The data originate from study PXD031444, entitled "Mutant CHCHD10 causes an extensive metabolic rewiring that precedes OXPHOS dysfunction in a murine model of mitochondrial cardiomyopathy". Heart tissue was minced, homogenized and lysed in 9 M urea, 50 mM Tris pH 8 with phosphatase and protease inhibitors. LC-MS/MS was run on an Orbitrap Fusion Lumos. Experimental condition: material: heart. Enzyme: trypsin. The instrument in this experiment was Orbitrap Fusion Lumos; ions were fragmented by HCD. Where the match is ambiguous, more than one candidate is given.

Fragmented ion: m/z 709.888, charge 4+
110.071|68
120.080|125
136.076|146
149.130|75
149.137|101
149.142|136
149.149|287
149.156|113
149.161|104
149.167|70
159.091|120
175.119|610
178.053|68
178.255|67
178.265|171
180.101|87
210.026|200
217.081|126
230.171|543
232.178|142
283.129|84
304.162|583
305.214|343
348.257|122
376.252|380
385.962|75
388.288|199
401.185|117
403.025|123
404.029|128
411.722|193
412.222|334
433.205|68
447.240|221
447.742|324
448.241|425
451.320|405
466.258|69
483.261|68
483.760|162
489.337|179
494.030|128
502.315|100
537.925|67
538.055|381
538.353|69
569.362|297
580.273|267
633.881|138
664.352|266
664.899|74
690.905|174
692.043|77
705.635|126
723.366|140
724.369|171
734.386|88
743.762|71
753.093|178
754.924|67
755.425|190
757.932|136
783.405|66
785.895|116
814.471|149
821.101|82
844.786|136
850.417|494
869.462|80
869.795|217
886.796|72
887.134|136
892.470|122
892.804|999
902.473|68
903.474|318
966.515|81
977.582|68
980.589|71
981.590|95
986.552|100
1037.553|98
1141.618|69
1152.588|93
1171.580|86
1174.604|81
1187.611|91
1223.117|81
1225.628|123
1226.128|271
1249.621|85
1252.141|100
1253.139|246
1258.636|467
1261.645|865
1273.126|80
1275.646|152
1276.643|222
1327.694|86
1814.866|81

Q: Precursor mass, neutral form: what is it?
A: 2835.523 Da [(m/z − 1.00728) × 4].

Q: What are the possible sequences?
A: (tmtpro)-AITK(tmtpro)DENEWK(tmtpro)EFEQ(deam)R
How sure: 0.99

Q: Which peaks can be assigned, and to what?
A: 175.119 = y1, 304.162 = y2, 850.417 = y10²⁺, 376.252 = b1, 305.214 = tag ion, 569.362 = b5²⁺, 580.273 = y4, 664.352 = y7²⁺, 755.425 = b8²⁺, 489.337 = b2, 753.093 = b11³⁺, 690.905 = b7²⁺, 633.881 = b6²⁺, 705.635 = p-NH3⁴⁺, 120.080 = imm. F, 348.257 = a1, 159.091 = imm. W, 785.895 = y9²⁺, 1327.694 = y7, 821.101 = y14³⁺, 1174.604 = y13²⁺, 1814.866 = y11, 1141.618 = y6, 433.205 = y3, 783.405 = y13³⁺

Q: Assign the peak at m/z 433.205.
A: At m/z 433.205: y3, corresponding to the last 3 residues (EQR), charge 1+.

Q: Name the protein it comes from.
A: Protein CDV3 (Cdv3, Q4VAA2), residues 102 to 116.